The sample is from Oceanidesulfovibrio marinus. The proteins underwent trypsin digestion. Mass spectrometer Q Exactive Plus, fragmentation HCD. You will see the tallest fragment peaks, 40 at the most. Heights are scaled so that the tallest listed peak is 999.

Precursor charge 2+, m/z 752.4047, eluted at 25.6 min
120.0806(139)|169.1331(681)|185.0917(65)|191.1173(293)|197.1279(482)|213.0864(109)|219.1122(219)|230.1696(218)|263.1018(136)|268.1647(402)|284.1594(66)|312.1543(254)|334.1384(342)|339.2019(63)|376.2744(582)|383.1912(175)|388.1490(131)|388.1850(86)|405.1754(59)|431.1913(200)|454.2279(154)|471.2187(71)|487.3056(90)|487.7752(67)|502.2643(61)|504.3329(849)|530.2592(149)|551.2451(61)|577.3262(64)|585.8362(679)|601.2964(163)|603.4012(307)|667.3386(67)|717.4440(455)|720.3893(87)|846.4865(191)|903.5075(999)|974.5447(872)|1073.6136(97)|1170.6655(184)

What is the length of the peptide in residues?
It has 12 residues.

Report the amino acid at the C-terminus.
Lysine, symbol K.

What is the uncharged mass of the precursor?
Take the m/z, subtract 1.00728, multiply what remains by 2, and you get 1502.795 Da.

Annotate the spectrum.
- 376.2744: y_1 +K[+229.1629]
- 504.3329: y_2 +Q
- 603.4012: y_3 +V
- 717.4440: y_4 +N
- 846.4865: y_5 +E
- 903.5075: y_6 +G
- 974.5447: y_7 +A
- 487.7752: y_7++
- 1073.6136: y_8 +V
- 1170.6655: y_9 +P
- 585.8362: y_9++
- 219.1122: b_2 +AF
- 334.1384: b_3 +D
- 431.1913: b_4 +P
- 530.2592: b_5 +V
- 601.2964: b_6 +A
- 487.3056: y_2-NH3
- 577.3262: y_9-NH3++
- 191.1173: a_2
- 502.2643: a_5
- 169.1331: internal-PV-CO
- 185.0917: internal-DP-CO
- 197.1279: internal-PV
- 213.0864: internal-DP
- 263.1018: internal-FD
- 268.1647: internal-PVA
- 312.1543: internal-DPV
- 383.1912: internal-DPVA
- 454.2279: internal-PVAGE
- 471.2187: internal-ENVQ
- 120.0806: F immonium
- 230.1696: whole tag

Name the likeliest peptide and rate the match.
1. AFDPVAGENVQK[+229.1629] - 0.99

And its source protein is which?
UDP-glucose 6-dehydrogenase (DQK91_06730, A0A6P1ZMD2), residues 356 to 367.

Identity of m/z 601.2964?
That peak, m/z 601.2964, is b_6: the first 6 residues (AFDPVA), charge 1+.